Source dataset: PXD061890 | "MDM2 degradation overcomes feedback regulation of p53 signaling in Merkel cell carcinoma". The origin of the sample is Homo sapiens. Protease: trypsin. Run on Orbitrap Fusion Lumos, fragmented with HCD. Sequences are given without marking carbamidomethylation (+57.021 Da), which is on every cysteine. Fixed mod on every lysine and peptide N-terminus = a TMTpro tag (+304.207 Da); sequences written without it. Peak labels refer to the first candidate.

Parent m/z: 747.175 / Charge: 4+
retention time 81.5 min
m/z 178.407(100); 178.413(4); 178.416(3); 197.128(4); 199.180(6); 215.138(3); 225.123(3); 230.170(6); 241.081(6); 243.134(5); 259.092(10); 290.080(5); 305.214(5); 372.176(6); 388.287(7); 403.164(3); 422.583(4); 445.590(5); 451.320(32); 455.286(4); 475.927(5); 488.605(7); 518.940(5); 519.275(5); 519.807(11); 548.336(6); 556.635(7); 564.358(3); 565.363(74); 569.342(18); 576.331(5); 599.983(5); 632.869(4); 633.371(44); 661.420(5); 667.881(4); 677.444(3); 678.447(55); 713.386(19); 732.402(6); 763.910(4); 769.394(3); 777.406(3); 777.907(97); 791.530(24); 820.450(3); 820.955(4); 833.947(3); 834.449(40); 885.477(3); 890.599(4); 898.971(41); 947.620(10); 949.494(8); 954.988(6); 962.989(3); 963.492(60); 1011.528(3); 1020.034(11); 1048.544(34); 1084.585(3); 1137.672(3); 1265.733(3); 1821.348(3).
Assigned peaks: 451.32 y1+ | 565.36 y2+ | 678.45 y3+ | 791.53 y4+ | 890.60 y5+ | 947.62 y6+ | 455.29 b3++ | 519.81 b4++ | 1137.67 b5+ | 569.34 b5++ | 1265.73 b6+ | 633.37 b6++ | 713.39 b7++ | 777.91 b8++ | 834.45 b9++ | 898.97 b10++ | 963.49 b11++ | 1020.03 b12++ | 1048.54 b13++ | 548.34 y2-NH3+ | 661.42 y3-NH3+ | 769.39 b8-NH3++ | 1011.53 b12-NH3++ | 215.14 int EI-CO | 225.12 int EI-H2O | 241.08 int EE-H2O | 243.13 int EI | 259.09 int EE | 290.08 int CE | 372.18 int EIE | 403.16 int CEI | 305.21 tag ion
ID: KGDEVQCEIEELGVIINK
Posterior probability: 99%
PTMs: only the fixed ones
Formula: C112[13C]21H224N26[15N]6O41S
Intensity explained: 73%
Bond coverage: 15 of 17
Observed mass: 2984.671 Da
Residues whose order the peaks leave open: K1-D3